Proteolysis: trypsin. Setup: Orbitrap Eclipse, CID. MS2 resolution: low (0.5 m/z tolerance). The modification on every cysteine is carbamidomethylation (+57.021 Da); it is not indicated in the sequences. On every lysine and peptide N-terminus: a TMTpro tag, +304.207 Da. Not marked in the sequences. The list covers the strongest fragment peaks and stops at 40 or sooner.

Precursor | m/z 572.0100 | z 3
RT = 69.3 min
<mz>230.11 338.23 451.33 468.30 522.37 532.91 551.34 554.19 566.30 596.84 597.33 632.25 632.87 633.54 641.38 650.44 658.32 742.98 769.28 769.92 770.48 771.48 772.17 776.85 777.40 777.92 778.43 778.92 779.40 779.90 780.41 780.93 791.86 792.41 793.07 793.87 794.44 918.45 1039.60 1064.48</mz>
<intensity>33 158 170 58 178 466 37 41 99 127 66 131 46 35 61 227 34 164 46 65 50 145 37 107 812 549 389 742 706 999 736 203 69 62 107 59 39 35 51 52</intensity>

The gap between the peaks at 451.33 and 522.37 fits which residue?
That is a gap of 71.04, so it matches alanine (A) (residue mass 71.04).

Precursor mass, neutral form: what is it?
The m/z less the proton mass (1.00728), all multiplied by 3, is 1713.008 Da.

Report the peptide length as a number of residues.
The peptide has 9 residues.

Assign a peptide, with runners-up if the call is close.
VRDLFEQAK
Estimated probability: 0.99

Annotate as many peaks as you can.
451.33 is y1, 522.37 is y2, 650.44 is y3, 779.40 is y4, 1039.60 is y6, 338.23 is b3++, 468.30 is b5++, 1064.48 is b6, 532.91 is b6++, 596.84 is b7++, 632.25 is b8++, 658.32 is b3-NH3, 770.48 is b4-H2O, 771.48 is b4-NH3, 566.30 is p-H2O+++

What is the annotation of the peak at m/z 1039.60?
Assignment for m/z 1039.60: y6, i.e. the last 6 residues (LFEQAK), charge 1+.

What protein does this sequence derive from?
ATP-dependent zinc metalloprotease FtsH (ftsH, A0ABY3WJ13), residues 252 to 260.

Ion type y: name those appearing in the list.
y1, y2, y3, y4 and y6.

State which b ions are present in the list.
b3, b5, b6, b7 and b8.